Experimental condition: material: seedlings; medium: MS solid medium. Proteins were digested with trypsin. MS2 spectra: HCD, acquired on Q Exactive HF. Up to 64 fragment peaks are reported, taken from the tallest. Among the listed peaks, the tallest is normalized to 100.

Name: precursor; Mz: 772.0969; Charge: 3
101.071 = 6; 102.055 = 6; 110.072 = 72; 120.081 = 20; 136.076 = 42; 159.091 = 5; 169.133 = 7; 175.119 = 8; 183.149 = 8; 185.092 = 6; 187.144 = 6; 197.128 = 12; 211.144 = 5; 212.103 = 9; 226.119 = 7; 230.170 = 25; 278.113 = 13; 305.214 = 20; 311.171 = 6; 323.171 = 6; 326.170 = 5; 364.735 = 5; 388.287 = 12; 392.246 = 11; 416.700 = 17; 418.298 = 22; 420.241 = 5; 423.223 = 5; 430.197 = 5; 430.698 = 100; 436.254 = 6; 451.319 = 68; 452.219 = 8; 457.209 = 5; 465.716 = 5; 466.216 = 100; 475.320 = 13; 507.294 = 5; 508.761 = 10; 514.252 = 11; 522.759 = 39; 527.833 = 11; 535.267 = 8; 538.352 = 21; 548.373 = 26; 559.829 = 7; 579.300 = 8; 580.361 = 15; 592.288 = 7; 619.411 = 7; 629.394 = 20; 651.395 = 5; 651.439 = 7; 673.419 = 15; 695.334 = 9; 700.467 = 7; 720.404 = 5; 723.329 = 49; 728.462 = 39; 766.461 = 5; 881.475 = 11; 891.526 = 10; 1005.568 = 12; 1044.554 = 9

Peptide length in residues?
16 amino acid residues.

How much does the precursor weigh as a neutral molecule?
2313.269 Da; that is (m/z − 1.00728) times 3.

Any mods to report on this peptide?
Yes. Reportable: a TMTpro tag on the N-terminus and a TMTpro tag on K16.

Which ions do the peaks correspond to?
| m/z | ion |
|---|---|
| 451.32 | y1 |
| 580.36 | y2 |
| 651.40 | y3 |
| 418.30 | b1 |
| 475.32 | b2 |
| 629.39 | b4 |
| 728.46 | b5 |
| 891.53 | b6 |
| 1005.57 | b7 |
| 700.47 | a5 |
| 212.10 | int(GPG) |
| 311.17 | int(GPGV) |
| 102.06 | imm E |
| 136.08 | imm Y |
| 305.21 | whole tag |

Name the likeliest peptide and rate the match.
1. [+304.2071]-IGPGVYNLTTLDDAEK[+304.2071]	near certain, 99%

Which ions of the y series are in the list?
y1, y2 and y3.

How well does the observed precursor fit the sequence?
-1.1 ppm, based on a calculated m/z of 772.0977.